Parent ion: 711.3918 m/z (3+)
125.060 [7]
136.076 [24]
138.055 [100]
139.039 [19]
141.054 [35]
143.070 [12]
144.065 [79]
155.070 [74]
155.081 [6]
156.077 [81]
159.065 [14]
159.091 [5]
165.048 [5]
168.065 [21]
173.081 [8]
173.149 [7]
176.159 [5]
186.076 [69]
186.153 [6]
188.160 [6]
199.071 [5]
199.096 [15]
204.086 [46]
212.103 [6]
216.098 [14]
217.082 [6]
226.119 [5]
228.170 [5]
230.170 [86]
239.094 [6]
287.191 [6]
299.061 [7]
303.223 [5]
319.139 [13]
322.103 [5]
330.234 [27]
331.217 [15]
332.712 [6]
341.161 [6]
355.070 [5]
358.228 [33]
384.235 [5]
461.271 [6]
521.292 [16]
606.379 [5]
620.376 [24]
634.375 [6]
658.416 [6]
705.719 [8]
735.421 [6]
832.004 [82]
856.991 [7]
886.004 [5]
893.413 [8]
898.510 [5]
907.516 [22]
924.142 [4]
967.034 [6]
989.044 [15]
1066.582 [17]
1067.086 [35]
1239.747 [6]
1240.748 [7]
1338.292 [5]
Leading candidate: [+229.1629]-QYLTFK[+229.1629]PQTFTYH (confidence 99%)
PTMs: a TMT 6/10/11-plex tag on the N-terminus and a TMT 6/10/11-plex tag on K6 | Share of listed intensity explained: 37% | Protein: N-acetylgalactosaminyltransferase 7 (GALNT7, Q86SF2) | Protein positions: 111-123 | Precursor neutral mass: 2131.154 Da | Termini: one end was not made by the enzyme | Residues the ladder does not order: F5-K6, P7-F10
Matched peaks: {"136.076": "Y immonium", "156.077": "y1", "230.170": "intact tag", "319.139": "y2", "330.234": "a1", "358.228": "b1", "521.292": "b2", "606.379": "a3", "620.376": "b6^2+", "634.375": "b3", "705.719": "parent-NH3^3+", "735.421": "b4", "856.991": "b10^2+", "893.413": "y7", "898.510": "b11-H2O^2+", "907.516": "b11^2+", "989.044": "b12^2+", "1066.582": "parent^2+", "1067.086": "parent^2+ isotope", "1239.747": "b6", "1240.748": "b6 isotope"}

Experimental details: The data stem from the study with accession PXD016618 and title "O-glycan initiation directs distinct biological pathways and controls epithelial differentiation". The sample under study is from Homo sapiens. Sample conditions: run type: fraction series; strain: HaCaT; material: keratinocyte cell line; extract: Jacalin lectin enriched desialylated O-glycopeptides; method: TMT10plex, Orbitrap Fusion, HCD/ETD; mixed conditions: wild type, GALNT1 knockout, GALNT2 knockout, GALNT3 knockout (three clones each); fraction: high pH fraction 8. The proteins underwent trypsin digestion.